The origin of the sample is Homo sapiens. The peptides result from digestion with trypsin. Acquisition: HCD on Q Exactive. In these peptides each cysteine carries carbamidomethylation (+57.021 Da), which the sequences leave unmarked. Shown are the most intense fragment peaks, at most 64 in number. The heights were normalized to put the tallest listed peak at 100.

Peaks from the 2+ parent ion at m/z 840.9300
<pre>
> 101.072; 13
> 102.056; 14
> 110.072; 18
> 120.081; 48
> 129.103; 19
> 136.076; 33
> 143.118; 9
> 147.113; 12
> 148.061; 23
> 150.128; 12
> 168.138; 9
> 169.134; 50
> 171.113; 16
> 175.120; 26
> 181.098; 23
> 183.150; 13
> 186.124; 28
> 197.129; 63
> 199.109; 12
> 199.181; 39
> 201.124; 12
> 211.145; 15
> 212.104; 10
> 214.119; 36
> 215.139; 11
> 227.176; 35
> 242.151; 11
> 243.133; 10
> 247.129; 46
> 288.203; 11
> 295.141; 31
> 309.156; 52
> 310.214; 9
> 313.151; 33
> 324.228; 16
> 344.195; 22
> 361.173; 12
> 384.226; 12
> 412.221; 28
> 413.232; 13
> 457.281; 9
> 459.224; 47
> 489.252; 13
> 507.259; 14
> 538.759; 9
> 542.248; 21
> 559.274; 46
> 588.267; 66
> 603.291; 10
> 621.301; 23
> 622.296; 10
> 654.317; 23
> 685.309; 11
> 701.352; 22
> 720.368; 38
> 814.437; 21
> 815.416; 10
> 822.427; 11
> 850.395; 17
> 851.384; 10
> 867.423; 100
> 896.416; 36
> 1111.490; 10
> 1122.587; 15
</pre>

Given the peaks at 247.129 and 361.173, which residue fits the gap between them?
A gap of 114.044 fits asparagine (N), residue mass 114.043.

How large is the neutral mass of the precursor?
1679.845 Da = 2 × (m/z − 1.00728).

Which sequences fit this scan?
1. ILPVFDEPPNPTNVE 0.99

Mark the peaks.
102.06 E immonium; 120.08 F immonium; 148.06 y1+; 199.18 a2+; 227.18 b2+; 247.13 y2+; 295.14 NPT-H2O internal; 309.16 PPN internal; 310.21 LPV internal; 313.15 NPT internal; 324.23 b3+; 344.20 PVF internal; 361.17 y3+; 412.22 PTNV internal; 457.28 LPVF internal; 459.22 PVFD internal; 507.26 PPNPT internal; 542.25 y5-NH3+; 559.27 y5+; 588.27 PVFDE internal; 621.30 PPNPTN internal; 814.44 b7+; 850.40 y8-NH3+; 867.42 y8+; 1111.49 y10+; 1122.59 b10+

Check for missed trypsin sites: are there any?
Zero.